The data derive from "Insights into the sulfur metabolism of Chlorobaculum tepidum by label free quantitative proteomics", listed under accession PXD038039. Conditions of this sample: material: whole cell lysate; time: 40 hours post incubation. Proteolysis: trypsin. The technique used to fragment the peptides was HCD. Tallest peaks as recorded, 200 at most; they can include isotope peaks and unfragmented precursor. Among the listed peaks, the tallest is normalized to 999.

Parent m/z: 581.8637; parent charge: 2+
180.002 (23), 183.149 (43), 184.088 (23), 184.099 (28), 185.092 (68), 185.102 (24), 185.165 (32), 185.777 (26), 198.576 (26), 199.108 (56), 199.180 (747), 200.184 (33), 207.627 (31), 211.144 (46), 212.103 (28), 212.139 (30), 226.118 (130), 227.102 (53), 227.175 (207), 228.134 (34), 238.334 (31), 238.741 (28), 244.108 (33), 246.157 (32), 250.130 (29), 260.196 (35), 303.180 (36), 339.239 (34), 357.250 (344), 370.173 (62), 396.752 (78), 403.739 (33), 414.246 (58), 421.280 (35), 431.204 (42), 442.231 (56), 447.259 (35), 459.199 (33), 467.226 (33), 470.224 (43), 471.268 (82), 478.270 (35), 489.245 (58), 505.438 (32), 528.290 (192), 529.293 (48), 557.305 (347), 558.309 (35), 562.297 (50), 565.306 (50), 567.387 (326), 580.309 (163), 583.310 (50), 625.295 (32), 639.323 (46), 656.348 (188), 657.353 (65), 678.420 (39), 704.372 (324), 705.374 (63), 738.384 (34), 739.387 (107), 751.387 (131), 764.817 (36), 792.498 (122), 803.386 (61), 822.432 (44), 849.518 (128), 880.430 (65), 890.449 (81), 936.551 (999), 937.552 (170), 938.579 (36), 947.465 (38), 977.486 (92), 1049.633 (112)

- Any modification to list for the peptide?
  The answer is no.

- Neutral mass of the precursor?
  The value is 1161.713 Da, the product of (m/z − 1.00728) and 2.

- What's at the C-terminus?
  Lysine, written K.

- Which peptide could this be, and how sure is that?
  IISGPQPLPLK
ID confidence: 0.99
Runners-up: none close

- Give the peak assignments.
  183.15 [int. PL-CO], 199.18 [a2+], 200.18 [a2+ M+1], 211.14 [int. PL], 226.12 [int. PQ], 227.18 [b2+], 260.20 [y2+], 339.24 [y3-H2O+], 357.25 [y3+], 370.17 [int. SGPQ], 396.75 [y7++], 421.28 [int. PLPL], 567.39 [y5+], 678.42 [y6-NH3+], 792.50 [y7+], 849.52 [y8+], 936.55 [y9+], 937.55 [y9+ M+1], 1049.63 [y10+]
Looks chimeric with: SPEGVLVGTVM(ox)QGGPAAR [z=3] - 185.09 [b2+], 246.16 [y2+], 414.25 [y4+], 470.22 [b5+], 471.27 [y5+], 528.29 [y6+], 583.31 [b6+], 656.35 [y7+], 803.39 [y8+]